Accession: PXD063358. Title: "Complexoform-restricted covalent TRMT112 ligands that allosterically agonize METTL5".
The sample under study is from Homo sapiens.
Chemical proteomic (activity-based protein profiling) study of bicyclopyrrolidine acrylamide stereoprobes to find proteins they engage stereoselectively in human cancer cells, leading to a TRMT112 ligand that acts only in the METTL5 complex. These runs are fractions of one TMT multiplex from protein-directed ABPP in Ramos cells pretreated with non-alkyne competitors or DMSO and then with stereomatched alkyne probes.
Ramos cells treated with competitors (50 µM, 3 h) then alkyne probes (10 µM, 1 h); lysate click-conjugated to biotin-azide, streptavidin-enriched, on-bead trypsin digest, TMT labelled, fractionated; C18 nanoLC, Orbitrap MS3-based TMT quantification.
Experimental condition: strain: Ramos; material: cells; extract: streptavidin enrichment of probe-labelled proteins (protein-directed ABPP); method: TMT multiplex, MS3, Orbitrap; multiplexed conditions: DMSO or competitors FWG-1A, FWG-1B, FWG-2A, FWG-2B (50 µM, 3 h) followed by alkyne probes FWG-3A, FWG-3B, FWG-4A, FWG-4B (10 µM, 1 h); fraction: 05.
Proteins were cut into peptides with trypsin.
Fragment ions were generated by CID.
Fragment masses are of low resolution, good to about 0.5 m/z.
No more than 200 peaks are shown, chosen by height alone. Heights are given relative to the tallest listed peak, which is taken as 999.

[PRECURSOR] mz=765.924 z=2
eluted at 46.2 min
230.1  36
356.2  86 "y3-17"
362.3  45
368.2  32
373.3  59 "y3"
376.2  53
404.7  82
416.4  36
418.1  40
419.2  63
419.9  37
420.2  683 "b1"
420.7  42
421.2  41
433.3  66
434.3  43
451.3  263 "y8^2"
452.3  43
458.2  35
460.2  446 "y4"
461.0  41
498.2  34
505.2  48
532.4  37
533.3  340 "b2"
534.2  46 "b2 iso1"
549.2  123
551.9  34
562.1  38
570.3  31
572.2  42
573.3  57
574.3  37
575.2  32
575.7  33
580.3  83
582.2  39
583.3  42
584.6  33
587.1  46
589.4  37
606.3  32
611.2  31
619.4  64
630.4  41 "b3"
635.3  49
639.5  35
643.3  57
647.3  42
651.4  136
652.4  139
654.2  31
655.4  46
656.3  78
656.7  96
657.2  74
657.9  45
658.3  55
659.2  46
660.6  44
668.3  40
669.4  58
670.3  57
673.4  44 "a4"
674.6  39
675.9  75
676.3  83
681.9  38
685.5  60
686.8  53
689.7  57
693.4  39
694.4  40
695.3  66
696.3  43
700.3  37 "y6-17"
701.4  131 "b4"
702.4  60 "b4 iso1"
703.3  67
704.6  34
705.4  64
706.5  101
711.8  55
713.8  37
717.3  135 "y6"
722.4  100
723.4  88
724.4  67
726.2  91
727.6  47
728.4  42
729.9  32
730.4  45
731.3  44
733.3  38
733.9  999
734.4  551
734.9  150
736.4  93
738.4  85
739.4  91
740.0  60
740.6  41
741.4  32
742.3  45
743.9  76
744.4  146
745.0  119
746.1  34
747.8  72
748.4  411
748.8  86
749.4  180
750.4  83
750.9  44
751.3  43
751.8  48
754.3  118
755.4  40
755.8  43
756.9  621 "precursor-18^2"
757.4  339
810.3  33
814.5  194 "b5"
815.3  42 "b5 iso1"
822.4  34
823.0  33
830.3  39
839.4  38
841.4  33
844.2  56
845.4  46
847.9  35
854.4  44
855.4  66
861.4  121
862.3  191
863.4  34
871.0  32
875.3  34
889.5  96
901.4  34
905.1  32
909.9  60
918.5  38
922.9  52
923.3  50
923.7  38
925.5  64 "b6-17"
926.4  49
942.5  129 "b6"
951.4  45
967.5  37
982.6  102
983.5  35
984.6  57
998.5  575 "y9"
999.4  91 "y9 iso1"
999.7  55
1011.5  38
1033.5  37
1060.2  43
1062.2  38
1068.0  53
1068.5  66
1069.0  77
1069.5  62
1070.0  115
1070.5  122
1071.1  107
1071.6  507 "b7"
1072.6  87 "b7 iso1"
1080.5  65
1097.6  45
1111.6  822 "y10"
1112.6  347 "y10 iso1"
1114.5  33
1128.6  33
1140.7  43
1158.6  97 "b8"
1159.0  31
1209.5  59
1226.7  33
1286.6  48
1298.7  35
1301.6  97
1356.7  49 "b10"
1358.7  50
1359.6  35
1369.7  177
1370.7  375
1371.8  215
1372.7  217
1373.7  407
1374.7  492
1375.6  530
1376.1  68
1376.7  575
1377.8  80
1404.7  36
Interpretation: [+304.2071]-DLPAIQESPTR (0.99)
Calculated mass: 1529.8374 Da | Bonds covered: 9 of 10 | From protein: Regulator of G-protein signaling 3 (RGS3, P49796) | Protein positions: 799-809 | Taxon: Homo sapiens | Residues the ladder does not order: P9-T10